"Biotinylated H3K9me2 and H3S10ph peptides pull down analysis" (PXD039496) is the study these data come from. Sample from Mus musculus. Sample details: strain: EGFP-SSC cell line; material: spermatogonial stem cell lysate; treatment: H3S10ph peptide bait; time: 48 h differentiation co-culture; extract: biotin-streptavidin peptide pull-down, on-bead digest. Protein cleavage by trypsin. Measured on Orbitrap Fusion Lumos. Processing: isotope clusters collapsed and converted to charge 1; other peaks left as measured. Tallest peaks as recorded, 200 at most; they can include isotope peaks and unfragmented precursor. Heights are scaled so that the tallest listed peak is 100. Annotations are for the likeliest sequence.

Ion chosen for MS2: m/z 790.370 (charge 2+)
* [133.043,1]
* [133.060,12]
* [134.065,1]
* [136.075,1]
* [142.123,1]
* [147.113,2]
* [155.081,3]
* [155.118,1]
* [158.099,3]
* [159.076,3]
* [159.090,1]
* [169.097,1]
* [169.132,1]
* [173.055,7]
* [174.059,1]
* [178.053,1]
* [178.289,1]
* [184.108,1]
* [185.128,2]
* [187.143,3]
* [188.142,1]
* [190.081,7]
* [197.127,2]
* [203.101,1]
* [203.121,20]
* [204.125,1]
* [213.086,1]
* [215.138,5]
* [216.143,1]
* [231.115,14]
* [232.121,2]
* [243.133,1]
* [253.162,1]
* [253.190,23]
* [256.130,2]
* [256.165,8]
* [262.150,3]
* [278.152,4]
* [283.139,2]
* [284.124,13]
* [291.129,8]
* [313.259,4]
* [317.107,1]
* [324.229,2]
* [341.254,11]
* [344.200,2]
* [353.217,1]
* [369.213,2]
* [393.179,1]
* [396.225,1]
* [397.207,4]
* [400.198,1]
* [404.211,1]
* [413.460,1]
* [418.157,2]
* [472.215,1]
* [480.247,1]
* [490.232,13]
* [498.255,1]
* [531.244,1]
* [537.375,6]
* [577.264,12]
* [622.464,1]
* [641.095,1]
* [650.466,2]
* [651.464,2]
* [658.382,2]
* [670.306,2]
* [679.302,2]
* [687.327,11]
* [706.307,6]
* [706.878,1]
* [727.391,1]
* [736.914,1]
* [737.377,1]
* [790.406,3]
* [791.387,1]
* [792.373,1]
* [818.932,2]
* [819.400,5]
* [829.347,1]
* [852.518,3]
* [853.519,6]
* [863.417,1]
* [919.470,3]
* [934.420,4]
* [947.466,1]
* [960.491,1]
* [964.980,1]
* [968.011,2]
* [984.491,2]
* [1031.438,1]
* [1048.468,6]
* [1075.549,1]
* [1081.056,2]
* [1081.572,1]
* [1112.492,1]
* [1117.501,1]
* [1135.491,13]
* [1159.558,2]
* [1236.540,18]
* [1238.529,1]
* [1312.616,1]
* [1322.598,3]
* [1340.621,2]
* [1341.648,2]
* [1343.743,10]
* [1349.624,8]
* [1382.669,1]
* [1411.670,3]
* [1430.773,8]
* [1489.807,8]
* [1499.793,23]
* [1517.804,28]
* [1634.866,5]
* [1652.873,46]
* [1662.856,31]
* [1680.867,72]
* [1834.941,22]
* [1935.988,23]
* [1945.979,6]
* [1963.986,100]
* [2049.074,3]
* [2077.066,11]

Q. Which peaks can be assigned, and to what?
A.
| m/z | ion |
|---|---|
| 147.113 | y1 |
| 278.152 | y2 |
| 393.179 | y3 |
| 490.232 | y4 |
| 577.264 | y5 |
| 706.307 | y6 |
| 934.420 | y8 |
| 1048.468 | y9 |
| 1135.491 | y10 |
| 1236.540 | y11 |
| 1349.624 | y12 |
| 231.115 | b2 |
| 344.200 | b3 |
| 1031.438 | y9-NH3 |
| 203.121 | a2 |
| 204.125 | a2 iso1 |
| 232.121 | b2 iso1 |

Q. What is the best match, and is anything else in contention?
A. {"MVITSNDIESPDMK": "99%"}